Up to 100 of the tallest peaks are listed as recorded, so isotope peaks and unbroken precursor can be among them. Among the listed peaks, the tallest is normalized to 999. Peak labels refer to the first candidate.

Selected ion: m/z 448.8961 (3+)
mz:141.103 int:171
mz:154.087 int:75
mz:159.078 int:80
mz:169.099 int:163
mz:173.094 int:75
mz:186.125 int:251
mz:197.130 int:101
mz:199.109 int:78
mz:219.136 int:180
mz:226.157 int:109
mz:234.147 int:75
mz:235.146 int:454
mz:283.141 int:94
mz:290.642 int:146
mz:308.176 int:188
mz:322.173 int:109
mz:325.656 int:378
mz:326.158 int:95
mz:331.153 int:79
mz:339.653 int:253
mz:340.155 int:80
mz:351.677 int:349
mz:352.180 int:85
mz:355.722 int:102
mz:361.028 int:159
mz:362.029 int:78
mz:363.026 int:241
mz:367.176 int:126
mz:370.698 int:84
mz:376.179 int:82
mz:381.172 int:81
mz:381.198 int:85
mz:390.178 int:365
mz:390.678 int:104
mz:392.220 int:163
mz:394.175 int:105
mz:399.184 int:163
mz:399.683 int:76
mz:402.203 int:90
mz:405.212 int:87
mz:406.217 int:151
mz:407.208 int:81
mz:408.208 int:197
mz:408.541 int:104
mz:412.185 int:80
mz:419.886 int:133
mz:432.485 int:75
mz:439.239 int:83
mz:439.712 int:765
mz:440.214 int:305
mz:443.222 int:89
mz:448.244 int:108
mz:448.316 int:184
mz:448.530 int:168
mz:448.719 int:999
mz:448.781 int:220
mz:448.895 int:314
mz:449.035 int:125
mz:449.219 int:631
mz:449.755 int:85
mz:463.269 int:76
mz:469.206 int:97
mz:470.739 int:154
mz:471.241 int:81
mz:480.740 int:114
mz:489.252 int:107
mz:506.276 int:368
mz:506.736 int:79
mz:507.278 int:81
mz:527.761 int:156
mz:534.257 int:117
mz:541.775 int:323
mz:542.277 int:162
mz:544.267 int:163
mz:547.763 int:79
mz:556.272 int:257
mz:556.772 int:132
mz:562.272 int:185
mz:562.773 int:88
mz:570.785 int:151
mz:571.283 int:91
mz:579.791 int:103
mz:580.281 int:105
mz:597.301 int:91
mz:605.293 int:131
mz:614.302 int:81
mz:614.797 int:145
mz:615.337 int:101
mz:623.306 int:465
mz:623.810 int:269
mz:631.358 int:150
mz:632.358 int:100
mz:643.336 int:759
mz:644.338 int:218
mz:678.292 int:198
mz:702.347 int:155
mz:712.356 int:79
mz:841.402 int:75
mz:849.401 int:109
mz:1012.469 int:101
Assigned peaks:
643.34 b5
623.31 y11++
235.15 a2
506.28 b4
351.68 y7++
541.78 y10++
448.90 p+++
623.81 y11++ 13C
556.27 b10++
644.34 b5 13C
544.27 YSRH internal
542.28 y10++ 13C
527.76 b9++
702.35 y7
470.74 b8++
406.22 b7++
614.80 y11-NH3++
556.77 b10++ 13C
605.29 y6
534.26 y5
322.17 b5++
489.25 b4-NH3
615.34 a5
469.21 PAENG internal
597.30 PAENGK internal
443.22 p-NH3+++
405.21 y4
352.18 y7++ 13C
370.70 b6++
507.28 b4 13C
407.21 YSR internal
614.30 y11-H2O++
471.24 b8++ 13C
412.19 PAEN internal
547.76 b10-NH3++
234.15 y2
Match: VYSRHPAENGKS (very strong, 99%)
Modifications: none | Chemical formula: C57H89N19O19 | Calculated monoisotopic mass: 1343.6582 Da | Mass error: +6.1 ppm | Matched intensity: 39% | Backbone bonds with an ion: 9 of 11 | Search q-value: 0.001 | Precursor neutral mass: 1343.666 Da | Residues whose order the peaks leave open: S3-R4, K11-S12

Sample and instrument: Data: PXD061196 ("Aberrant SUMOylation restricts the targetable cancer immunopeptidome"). The sample was sourced from Homo sapiens. Sample conditions: strain: Karpas-1106P; material: cells (cell line); health: primary mediastinal large B-cell lymphoma; extract: HLA class-I bound peptides (W6/32 immunopurification). Proteolytic digestion was not part of the sample preparation. Instrument used: Q Exactive. Fragmentation used: HCD.